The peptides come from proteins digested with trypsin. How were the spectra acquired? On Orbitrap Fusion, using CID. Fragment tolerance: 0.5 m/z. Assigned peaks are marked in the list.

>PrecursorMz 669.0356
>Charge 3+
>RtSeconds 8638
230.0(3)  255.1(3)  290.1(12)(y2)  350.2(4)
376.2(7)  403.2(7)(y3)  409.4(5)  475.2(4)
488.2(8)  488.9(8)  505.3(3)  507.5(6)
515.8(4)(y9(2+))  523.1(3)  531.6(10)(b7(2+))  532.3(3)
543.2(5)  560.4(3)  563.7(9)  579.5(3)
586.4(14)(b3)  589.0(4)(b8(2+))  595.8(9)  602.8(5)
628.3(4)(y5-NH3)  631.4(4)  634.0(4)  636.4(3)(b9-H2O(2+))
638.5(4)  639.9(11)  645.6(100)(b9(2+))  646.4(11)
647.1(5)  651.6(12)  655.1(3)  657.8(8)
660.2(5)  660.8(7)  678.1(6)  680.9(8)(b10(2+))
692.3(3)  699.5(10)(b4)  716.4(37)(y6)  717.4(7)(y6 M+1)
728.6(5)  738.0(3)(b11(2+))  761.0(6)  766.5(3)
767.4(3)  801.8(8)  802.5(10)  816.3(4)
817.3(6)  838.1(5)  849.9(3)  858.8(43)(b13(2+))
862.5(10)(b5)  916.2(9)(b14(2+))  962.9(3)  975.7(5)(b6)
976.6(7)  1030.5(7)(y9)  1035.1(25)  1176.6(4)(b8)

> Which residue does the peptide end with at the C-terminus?
Arginine, symbol R.

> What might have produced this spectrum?
1) (+229.16)-DLQLYLSNLANQIDR, probability 99%

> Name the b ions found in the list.
b3, b4, b5, b6, b7, b8, b9, b10, b11, b13 and b14.

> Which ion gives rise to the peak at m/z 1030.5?
The annotation at m/z 1030.5 is y9, which stands for the last 9 residues (SNLANQIDR), charge 1+.

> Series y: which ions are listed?
y2, y3, y6 and y9.

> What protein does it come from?
Neuron navigator 1 (NAV1, Q8NEY1), residues 1600 to 1614.